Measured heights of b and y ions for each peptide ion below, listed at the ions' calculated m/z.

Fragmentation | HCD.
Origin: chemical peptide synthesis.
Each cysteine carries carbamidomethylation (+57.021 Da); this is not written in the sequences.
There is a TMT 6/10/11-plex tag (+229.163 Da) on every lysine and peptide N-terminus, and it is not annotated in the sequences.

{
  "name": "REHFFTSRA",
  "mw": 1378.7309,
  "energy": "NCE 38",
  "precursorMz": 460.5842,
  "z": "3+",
  "mz_array": [193.639,246.156,258.161,326.690,333.188,386.271,400.224,433.219,434.236,473.758,524.282,567.798,581.304,728.373,865.432],
  "intensity_array": [21,7,15,38,7,7,29,6,65,29,21,27,100,63,10],
  "ann": ["b1++","y2","b2++","b3++","y3","b1","b4++","y7++","y4","b5++","b6++","b7++","y5","y6","y7"]
}

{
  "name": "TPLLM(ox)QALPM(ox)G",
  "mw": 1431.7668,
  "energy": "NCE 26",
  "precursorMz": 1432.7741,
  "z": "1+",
  "mz_array": [320.127,331.218,541.355,654.439,801.474,929.533,1000.570,1102.563,1113.654,1357.742],
  "intensity_array": [2,2,2,5,5,7,24,8,100,2],
  "ann": ["y3","b1","b3","b4","b5","b6","b7","y10","b8","b10"]
}

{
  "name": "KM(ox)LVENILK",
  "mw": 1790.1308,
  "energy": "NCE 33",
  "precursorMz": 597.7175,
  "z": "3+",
  "mz_array": [294.218,367.735,376.276,424.277,473.812,489.360,538.333,595.354,602.444,651.896,708.438,716.487,845.529,944.598],
  "intensity_array": [10,10,50,30,50,100,50,60,30,50,20,40,40,10],
  "ann": ["b1++","b2++","y1","b3++","b4++","y2","b5++","b6++","y3","b7++","b8++","y4","y5","y6"]
}

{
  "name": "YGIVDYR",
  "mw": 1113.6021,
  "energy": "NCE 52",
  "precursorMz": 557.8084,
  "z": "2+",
  "mz_array": [175.119,338.182,393.234,450.255,453.209,552.278,563.339,662.407,722.383,777.434],
  "intensity_array": [100,95,26,73,4,2,26,3,2,3],
  "ann": ["y1","y2","b1","b2","y3","y4","b3","b4","y6","b5"]
}

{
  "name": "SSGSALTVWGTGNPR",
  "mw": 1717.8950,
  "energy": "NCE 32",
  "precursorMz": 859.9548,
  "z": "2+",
  "mz_array": [175.119,272.172,317.202,386.215,404.234,443.236,461.256,544.284,548.288,601.305,619.325,658.341,732.409,787.385,833.457,886.453,932.525,987.501,1100.585,1118.604,1171.622,1175.626,1258.654,1276.673,1315.675,1333.695,1402.707,1447.738],
  "intensity_array": [22,62,71,8,38,17,24,13,42,52,69,6,84,79,92,40,100,65,40,35,28,19,22,12,42,11,63,37],
  "ann": ["y1","y2","b1","y3","b2","y4","b3","y5","b4","y6","b5","y13++","b6","y7","b7","y8","b8","y9","y10","b9","y11","b10","y12","b11","y13","b12","y14","b13"]
}

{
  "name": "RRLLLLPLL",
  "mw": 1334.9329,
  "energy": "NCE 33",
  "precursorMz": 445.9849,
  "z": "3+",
  "mz_array": [132.102,245.186,342.239,384.774,441.316,497.858,546.384,602.926],
  "intensity_array": [14,1,1,1,14,100,19,25],
  "ann": ["y1","y2","y3","b4++","b5++","b6++","b7++","b8++"]
}

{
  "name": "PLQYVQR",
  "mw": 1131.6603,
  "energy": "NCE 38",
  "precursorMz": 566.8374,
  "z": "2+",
  "mz_array": [175.119,303.178,327.223,402.246,440.307,565.309,568.366,693.368,731.429,806.452,830.497],
  "intensity_array": [100,11,2,8,31,12,85,13,64,11,25],
  "ann": ["y1","y2","b1","y3","b2","y4","b3","y5","b4","y6","b5"]
}

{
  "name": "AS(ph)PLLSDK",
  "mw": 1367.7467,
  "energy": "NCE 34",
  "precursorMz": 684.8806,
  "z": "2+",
  "mz_array": [301.207,376.276,468.206,491.303,578.335,678.343,691.419,791.427,901.556,993.486],
  "intensity_array": [26,100,24,11,32,4,19,7,75,7],
  "ann": ["b1","y1","b2","y2","y3","b4","y4","b5","y6","b7"]
}

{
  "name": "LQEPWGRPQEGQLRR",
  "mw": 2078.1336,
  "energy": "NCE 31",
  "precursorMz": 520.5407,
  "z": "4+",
  "mz_array": [175.119,315.196,343.254,399.558,444.304,471.313,492.273,493.936,536.950,548.809,572.363,579.636,598.834,600.355,635.681,661.364,691.874,697.408,725.886,740.400,754.396,804.921,818.426,868.951,874.968,883.488],
  "intensity_array": [15,36,8,1,1,19,15,100,1,6,10,3,6,63,13,3,7,2,22,13,2,3,2,2,1,3],
  "ann": ["y1","y5++","b1","y10+++","y3","b2","y8++","y12+++","y13+++","b7++","y4","y14+++","y10++","b3","b14+++","b9++","y11++","b4","b10++","y12++","b11++","y13++","b12++","y14++","b13++","b5"]
}

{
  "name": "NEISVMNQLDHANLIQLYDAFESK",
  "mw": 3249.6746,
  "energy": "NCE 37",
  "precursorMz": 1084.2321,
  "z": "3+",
  "mz_array": [344.213,376.276,463.308,473.256,586.340,592.350,673.372,739.419,755.880,772.440,791.398,810.456,848.420,903.481,904.962,925.483,939.502,961.504,1017.524,1025.533,1088.546,1117.586,1145.582,1201.630,1258.666,1329.689,1373.693,1442.773,1669.900],
  "intensity_array": [14,37,70,31,33,30,30,25,64,47,55,63,100,33,65,40,8,18,29,22,45,8,25,19,10,25,39,19,7],
  "ann": ["b1","y1","y2","b2","b3","y3","b4","y4","b11++","b5","b12++","y5","b13++","b6","b14++","y6","y14++","b15++","b7","b16++","y7","y17++","b8","y8","b9","y9","b10","y10","y12"]
}

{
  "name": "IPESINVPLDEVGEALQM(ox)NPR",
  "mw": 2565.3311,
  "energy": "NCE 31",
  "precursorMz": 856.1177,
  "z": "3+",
  "mz_array": [175.119,272.172,343.254,386.215,533.250,569.350,656.382,661.309,769.466,774.393,792.888,845.430,883.509,974.472,982.577,1031.494,1130.562,1192.714,1259.605,1307.741,1374.632,1436.783,1487.716,1535.852,1584.769],
  "intensity_array": [2,9,9,6,9,5,14,16,17,15,9,15,56,7,100,43,9,4,4,4,7,6,2,2,14],
  "ann": ["y1","y2","b1","y3","y4","b3","b4","y5","b5","y6","y14++","y7","b6","y8","b7","y9","y10","b9","y11","b10","y12","b11","y13","b12","y14"]
}

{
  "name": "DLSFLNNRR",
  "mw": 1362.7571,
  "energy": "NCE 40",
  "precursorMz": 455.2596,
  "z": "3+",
  "mz_array": [166.114,175.119,223.135,331.220,336.699,345.197,410.233,445.263,453.749,458.281,510.291,545.313,559.306,672.390,692.382,805.466,906.490,919.509,1033.552],
  "intensity_array": [2,63,4,2,6,60,5,4,9,50,28,100,7,3,33,3,2,3,2],
  "ann": ["y2++","y1","y3++","y2","y5++","b1","y6++","y3","y7++","b2","y8++","b3","y4","y5","b4","b5","y7","b6","b7"]
}

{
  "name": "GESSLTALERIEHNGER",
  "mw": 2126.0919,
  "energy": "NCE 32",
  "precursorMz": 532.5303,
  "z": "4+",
  "mz_array": [175.119,304.162,306.646,361.183,416.234,418.218,441.897,475.226,475.580,503.266,505.760,513.274,551.632,570.281,589.646,590.298,612.285,626.823,637.351,662.342,703.382,712.866,758.414,769.408,804.430,875.467],
  "intensity_array": [10,3,3,19,9,4,6,6,13,16,3,6,4,20,3,100,5,49,4,64,36,92,20,7,7,4],
  "ann": ["y1","y2","y5++","y3","b2","y10+++","y11+++","y4","y12+++","b3","y8++","y13+++","b13+++","y9++","b14+++","b4","y5","y10++","b10++","y11++","b5","y12++","b12++","y13++","b6","b7"]
}

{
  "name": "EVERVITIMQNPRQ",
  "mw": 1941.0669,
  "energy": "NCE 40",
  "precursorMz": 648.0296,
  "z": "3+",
  "mz_array": [147.076,303.178,359.213,372.216,400.230,421.750,458.281,478.292,514.273,528.816,585.358,587.324,642.332,650.878,678.382,714.908,771.929,773.372,792.438,820.456,886.456,987.504,1100.588,1199.656],
  "intensity_array": [55,6,58,100,55,13,74,10,42,42,81,55,35,61,19,77,77,68,32,29,39,77,32,19],
  "ann": ["y1","y2","b1","b4++","y3","b5++","b2","b6++","y4","b7++","b8++","b3","y5","b9++","y11++","b10++","b11++","y6","y13++","b12++","y7","y8","y9","y10"]
}